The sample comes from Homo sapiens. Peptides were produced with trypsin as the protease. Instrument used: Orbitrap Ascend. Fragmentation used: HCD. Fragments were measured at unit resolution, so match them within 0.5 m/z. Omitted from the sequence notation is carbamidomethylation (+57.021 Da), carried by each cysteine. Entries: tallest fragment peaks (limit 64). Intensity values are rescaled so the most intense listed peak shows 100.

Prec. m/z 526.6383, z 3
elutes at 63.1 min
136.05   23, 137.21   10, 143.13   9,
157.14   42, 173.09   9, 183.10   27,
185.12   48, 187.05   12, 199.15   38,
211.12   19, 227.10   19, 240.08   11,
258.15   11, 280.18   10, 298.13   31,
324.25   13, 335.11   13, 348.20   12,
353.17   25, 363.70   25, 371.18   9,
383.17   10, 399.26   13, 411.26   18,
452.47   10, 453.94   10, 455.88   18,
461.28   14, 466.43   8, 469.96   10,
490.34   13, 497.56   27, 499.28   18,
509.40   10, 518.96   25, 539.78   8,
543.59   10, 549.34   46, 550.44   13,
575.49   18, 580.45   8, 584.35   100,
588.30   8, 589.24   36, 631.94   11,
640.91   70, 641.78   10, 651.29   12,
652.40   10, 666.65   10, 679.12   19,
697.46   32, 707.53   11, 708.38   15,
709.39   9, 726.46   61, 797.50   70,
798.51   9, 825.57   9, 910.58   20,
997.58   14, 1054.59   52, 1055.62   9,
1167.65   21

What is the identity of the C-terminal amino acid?
Arginine (R)

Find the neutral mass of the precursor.
Evaluating 3 × (m/z − 1.00728) gives 1576.893 Da.

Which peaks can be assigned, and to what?
136.05 = imm Y, 157.14 = a2, 185.12 = y1 or b2, 280.18 = b3-H2O, 298.13 = b3, 348.20 = y2, 363.70 = y5(2+), 399.26 = y6(2+), 411.26 = b4, 455.88 = y7(2+), 461.28 = y3, 499.28 = y8(2+), 518.96 = y9-H2O(2+), 575.49 = y10-H2O(2+), 584.35 = y10(2+), 589.24 = y4, 640.91 = y11(2+), 697.46 = y12(2+) or b13(2+), 708.38 = y5-H2O, 726.46 = y5, 797.50 = y6, 798.51 = y6 13C, 910.58 = y7, 997.58 = y8, 1054.59 = y9, 1055.62 = y9 13C, 1167.65 = y10

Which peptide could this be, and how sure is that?
- SPILLGSLAHQIYR(+10.01) [99%]

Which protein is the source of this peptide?
3-hydroxyisobutyrate dehydrogenase, mitochondrial (HIBADH, P31937), residues 298 to 311.

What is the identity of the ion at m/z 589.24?
m/z 589.24, ion y4, the last 4 residues (QIYR), charge 1+.

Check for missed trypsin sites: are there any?
No missed sites.